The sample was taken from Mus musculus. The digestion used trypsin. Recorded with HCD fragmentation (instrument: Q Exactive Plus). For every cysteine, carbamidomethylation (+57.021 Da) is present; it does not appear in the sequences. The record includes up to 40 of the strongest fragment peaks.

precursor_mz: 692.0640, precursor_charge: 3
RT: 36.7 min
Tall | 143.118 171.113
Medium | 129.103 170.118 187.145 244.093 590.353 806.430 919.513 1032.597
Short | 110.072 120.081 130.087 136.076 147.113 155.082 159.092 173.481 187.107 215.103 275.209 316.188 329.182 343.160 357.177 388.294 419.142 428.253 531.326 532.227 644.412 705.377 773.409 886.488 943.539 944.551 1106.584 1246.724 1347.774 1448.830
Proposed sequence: AVVDAGITTK[hydroxyisobutyryl]LLTDSDLKK (highly likely, 90%)
Modifications: hydroxyisobutyrylation on K10
Calculated monoisotopic mass: 2073.1569 Da
Explained intensity: 73%
Protein: Protein PALS2 (Pals2, Q9JLB0)
Residues: 483-501
Ion assignments: 143.12 -> a2, 171.11 -> b2, 919.51 -> y8, 1032.60 -> y9, 806.43 -> y7, 129.10 -> y1-H2O, 244.09 -> int. DAG, 590.35 -> y5, 1246.72 -> y10, 1448.83 -> y12, 1347.77 -> y11, 357.18 -> int. DAGI, 215.10 -> int. VD, 705.38 -> y6, 147.11 -> y1, 343.16 -> int. VDAG, 275.21 -> y2, 388.29 -> y3, 187.11 -> int. VD-CO, 943.54 -> y17-H2O²⁺, 419.14 -> int. TDSD, 316.19 -> int. TK[hydroxyisobutyryl], 130.09 -> y1-NH3